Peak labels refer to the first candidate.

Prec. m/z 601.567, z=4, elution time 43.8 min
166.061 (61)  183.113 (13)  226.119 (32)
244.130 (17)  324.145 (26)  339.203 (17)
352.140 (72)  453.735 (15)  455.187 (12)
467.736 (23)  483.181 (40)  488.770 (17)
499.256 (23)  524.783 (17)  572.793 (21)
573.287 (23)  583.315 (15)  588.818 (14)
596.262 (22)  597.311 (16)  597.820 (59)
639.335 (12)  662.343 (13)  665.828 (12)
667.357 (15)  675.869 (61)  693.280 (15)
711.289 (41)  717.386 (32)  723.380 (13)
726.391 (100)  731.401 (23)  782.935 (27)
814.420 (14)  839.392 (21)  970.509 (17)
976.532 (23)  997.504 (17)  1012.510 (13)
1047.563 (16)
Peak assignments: 723.38 y7; 976.53 y9 +PR; 488.77 y9^2+; 1047.56 y10 +A; 597.82 y11^2+ +F; 675.87 y13^2+ +GV; 726.39 y14^2+ +T; 782.94 y15^2+ +L; 166.06 b1 +(+27.99)-H; 352.14 b2 +W; 483.18 b3 +M; 596.26 b4 +L; 711.29 b5 +D; 839.39 b6 +K; 588.82 y11-H2O^2+; 667.36 y13-NH3^2+; 717.39 y14-H2O^2+; 693.28 b5-H2O; 467.74 b7-H2O^2+; 324.15 a2; 455.19 a3; 597.31 prec-NH3^4+; 244.13 DK internal
Call: (+27.99)-HWMLDKLTGVFAPRPSTGPHK, 85% / something unlisted, 15%
Modifications: formylation on the N-terminus
Formula: C110H167N31O28S
Backbone bonds with an ion: 12 of 20
Taxon: Mus musculus

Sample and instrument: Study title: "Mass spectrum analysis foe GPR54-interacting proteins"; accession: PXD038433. The specimen is from Mus musculus. The study asks how the GPCR Gpr54, activated by kisspeptin-10 (Kp-10), controls Src kinase activity in osteoclasts. Gpr54 was immunoprecipitated from RAW264.7 macrophage lysates with or without 20 minutes of Kp-10 treatment, and co-precipitated proteins, especially phosphatases, were identified by label-free mass spectrometry. Digestion enzyme: trypsin. Instrument and fragmentation method: Q Exactive, HCD.